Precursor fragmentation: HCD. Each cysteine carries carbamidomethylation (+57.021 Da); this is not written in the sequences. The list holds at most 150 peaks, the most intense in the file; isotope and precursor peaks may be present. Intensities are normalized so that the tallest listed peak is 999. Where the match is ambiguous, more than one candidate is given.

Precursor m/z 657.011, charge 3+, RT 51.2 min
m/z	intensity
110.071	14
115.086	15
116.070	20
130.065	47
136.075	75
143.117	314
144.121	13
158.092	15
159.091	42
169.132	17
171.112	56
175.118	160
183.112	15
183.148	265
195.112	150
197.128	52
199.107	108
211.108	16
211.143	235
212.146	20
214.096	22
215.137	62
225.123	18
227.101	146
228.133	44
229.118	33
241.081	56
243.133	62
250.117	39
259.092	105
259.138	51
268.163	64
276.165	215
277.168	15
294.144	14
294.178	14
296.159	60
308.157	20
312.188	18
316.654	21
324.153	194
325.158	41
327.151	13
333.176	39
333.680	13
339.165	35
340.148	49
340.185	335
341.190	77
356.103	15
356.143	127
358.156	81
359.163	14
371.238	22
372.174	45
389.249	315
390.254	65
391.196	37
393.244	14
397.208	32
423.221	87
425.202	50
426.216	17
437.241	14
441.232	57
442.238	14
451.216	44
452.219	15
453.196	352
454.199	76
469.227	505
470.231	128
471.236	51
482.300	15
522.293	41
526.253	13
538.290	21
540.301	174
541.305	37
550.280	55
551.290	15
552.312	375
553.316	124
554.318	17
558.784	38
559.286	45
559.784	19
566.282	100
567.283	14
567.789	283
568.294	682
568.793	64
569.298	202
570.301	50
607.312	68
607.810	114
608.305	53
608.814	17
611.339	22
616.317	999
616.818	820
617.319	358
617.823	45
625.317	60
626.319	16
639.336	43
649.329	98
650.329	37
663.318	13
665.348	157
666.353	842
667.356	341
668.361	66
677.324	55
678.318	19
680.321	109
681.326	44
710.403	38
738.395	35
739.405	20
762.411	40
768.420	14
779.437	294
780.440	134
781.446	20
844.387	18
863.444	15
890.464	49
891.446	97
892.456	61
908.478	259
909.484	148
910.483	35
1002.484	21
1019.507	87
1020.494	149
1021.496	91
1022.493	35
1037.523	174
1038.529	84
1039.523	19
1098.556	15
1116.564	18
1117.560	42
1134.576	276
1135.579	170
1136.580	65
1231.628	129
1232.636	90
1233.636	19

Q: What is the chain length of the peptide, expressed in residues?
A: 17 residues.

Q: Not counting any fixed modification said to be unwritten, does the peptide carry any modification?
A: Nope.

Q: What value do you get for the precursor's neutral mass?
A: By the relation M = (m/z − 1.00728) × 3, M is 1968.011 Da.

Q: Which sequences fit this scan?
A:
1. GIPLEEVPPEEINYLTR: very strong, 99%

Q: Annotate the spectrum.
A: 616.317 [y10 2+], 666.353 [y5], 616.818 [y10 2+ iso1], 568.294 [PLEEV internal], 469.227 [PLEE internal], 552.312 [y4], 617.319 [y10 2+ iso2], 453.196 [PPEE internal], 667.356 [y5 iso1], 340.185 [PLE internal], 389.249 [y3], 143.117 [a2], 779.437 [y6], 567.789 [y9 2+], 1134.576 [y9], 183.148 [IP-CO internal], 908.478 [y7], 211.143 [IP internal], 276.165 [y2], 569.298 [PLEEV internal iso1], 324.153 [PPE internal], 1037.523 [y8], 1135.579 [y9 iso1], 175.118 [y1], 665.348 [PLEEVP internal], 195.112 [PP internal], 1020.494 [y8-NH3], 909.484 [y7 iso1], 227.101 [PE internal], 780.440 [y6 iso1], 1231.628 [y10], 470.231 [PLEE internal iso1], 356.143 [PEE internal], 553.316 [y4 iso1], 680.321 [PPEEIN internal], 199.107 [PE-CO internal], 259.092 [EE internal], 566.282 [PPEEI internal], 649.329 [y5-NH3], 891.446 [y7-NH3], 1021.496 [y8-NH3 iso1], 1232.636 [y10 iso1], 1019.507 [y8-H2O], 423.221 [EVPP internal], 1038.529 [y8 iso1], 358.156 [EEV internal], 341.190 [PLE internal iso1], 454.199 [PPEE internal iso1], 136.075 [imm(Y)], 607.312 [y10-H2O 2+], 668.361 [y5 iso2], 390.254 [y3 iso1], 1136.580 [y9 iso2], 268.163 [b3], 215.137 [LT internal], 243.133 [LE internal], 892.456 [y7-NH3 iso1], 241.081 [EE-H2O internal], 171.112 [b2], 197.128 [VP internal], 471.236 [PLEE internal iso2], 259.138 [y2-NH3], 570.301 [PLEEV internal iso2], 890.464 [y7-H2O], 340.148 [EEV-H2O internal], 372.174 [LEE internal], 559.286 [y9-H2O 2+ iso1], 617.823 [y10 2+ iso3], 228.133 [IN internal], 681.326 [PPEEIN internal iso1], 639.336 [b6], 325.158 [PPE internal iso1], 762.411 [y6-NH3], 558.784 [y9-H2O 2+], 710.403 [a7], 650.329 [y5-NH3 iso1], 391.196 [INY internal], 910.483 [y7 iso2], 1022.493 [y8-NH3 iso2], 738.395 [b7], 229.118 [EV internal], 611.339 [a6], 371.238 [y3-H2O], 212.146 [IP internal iso1], 781.446 [y6 iso2], 559.784 [y9-H2O 2+ iso2], 1233.636 [y10 iso2], 1039.523 [y8 iso2], 1116.564 [y9-H2O], 225.123 [LE-H2O internal], 169.132 [VP-CO internal], 554.318 [y4 iso2], 211.108 [EV-H2O internal], 158.092 [y1-NH3], 277.168 [y2 iso1], 294.178 [VPP internal], 359.163 [EEV internal iso1], 567.283 [PPEEI internal iso1], 144.121 [a2 iso1]

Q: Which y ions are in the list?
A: y1, y2, y3, y4, y5, y6, y7, y8, y9 and y10.